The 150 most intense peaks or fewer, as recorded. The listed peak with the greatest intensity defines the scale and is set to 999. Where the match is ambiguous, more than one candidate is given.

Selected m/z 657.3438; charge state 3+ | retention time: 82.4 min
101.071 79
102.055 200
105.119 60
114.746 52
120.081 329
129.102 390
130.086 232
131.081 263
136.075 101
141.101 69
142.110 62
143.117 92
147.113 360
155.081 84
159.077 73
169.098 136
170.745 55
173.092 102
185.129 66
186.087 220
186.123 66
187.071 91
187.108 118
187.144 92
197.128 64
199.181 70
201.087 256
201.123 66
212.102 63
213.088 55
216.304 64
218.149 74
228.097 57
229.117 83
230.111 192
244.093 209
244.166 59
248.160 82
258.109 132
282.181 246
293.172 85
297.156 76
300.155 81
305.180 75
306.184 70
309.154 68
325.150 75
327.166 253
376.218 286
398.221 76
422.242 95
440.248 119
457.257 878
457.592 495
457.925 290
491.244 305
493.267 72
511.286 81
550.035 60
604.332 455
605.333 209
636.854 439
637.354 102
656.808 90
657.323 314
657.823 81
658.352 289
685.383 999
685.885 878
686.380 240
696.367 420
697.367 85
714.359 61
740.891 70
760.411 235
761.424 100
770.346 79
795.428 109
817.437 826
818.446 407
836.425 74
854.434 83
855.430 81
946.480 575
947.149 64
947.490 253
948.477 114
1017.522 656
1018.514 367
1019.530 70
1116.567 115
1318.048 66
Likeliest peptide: SAPAITQGQVAEGGVLDASAK
Probability: 99%
Modifications: none
Molecular formula: C83H140N24O31
Calculated monoisotopic mass: 1969.0116 Da
Bonds covered: 14 of 20
Species: Homo sapiens
Order not shown by the fragments: S1-A2, P3-A4, T6-Q9, G14-V15
What each peak is:
imm. Q	101.07
imm. E	102.06
y(1)-H2O	129.10
y(1)-NH3	130.09
a(2)	131.08
AP-CO internal	141.10
y(1)	147.11
b(2)	159.08
AP internal	169.10
AE-CO internal	173.09
AI internal	185.13
QG internal	186.09
EG internal	187.07
AE internal	201.09
y(2)-NH3	201.12
TQ-H2O internal	212.10
y(2)	218.15
LD internal	229.12
TQ internal	230.11
EGG internal	244.09
AEG internal	258.11
PAI internal	282.18
VAE internal	300.16
y(3)	305.18
b(4)-H2O	309.15
b(4)	327.17
y(4)	376.22
b(5)-H2O	422.24
b(5)	440.25
y(5)	491.24
PAITQ internal	511.29
y(6)	604.33
y(6) 13C	605.33
y(7)-H2O	685.38
y(7)-H2O 13C	686.38
y(8)	760.41
y(9)	817.44
y(9) 13C	818.45
b(9)-H2O	836.43
b(9)	854.43
b(9) 13C	855.43
y(10)	946.48
y(10) 13C	947.49
y(11)	1017.52

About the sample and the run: The sample comes from Homo sapiens. Sample details: method: Q Exactive, LC-MS/MS. Tandem mass spectra were obtained by HCD.